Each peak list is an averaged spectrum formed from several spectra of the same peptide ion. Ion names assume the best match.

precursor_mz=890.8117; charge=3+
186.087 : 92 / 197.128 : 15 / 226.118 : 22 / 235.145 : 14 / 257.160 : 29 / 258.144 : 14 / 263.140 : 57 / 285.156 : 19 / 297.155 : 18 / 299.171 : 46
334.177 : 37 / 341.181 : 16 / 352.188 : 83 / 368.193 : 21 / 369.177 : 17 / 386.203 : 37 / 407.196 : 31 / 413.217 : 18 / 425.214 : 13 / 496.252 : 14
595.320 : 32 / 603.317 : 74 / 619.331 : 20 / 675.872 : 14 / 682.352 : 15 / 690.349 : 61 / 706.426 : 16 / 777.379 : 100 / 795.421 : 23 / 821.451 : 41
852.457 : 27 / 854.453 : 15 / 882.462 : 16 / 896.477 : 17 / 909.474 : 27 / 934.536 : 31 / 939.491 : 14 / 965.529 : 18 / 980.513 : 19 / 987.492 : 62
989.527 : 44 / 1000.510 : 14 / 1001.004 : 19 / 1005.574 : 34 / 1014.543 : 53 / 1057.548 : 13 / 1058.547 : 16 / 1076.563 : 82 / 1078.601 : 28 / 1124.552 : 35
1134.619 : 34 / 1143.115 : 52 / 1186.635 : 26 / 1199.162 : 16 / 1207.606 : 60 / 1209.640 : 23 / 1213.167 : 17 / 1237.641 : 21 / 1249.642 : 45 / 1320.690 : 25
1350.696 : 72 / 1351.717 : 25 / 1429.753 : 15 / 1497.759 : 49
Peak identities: y3 +MEK = 407.20, y5 +PV = 603.32, y6 +S = 690.35, y7 +S = 777.38, y9 +VI = 989.53, y10 +S = 1076.56, y11 +M = 1207.61, y12 +L = 1320.69, y21++ = 1143.12, y22++ +S = 1186.64, b2 +AN = 186.09, b3 +L = 299.17, b4 +S = 386.20, b7 +PQA = 682.35, b10 +QAV = 980.51, b12++ +KE = 619.33, b13++ +L = 675.87, y2-H2O = 258.14, y10-H2O = 1058.55, b4-H2O = 368.19, b4-NH3 = 369.18, internal PV = 197.13, internal PQ = 226.12, internal PQA = 297.16, internal PQAQ = 425.21, internal PQAQA = 496.25, internal PQAQAV = 595.32
Peptide call: ANLSPQAQAVKELLMSVISSPVMEK
Match probability: 0.99
PTMs: none | Formula: C116H200N30O37S2 | Monoisotopic mass: 2669.4132 Da | Matched intensity: 47% | Protein match: Nitrogen assimilation regulatory protein nac (nac, Q47005) | Species: Escherichia coli

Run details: Source organism: Escherichia coli. Method used for fragmentation: HCD.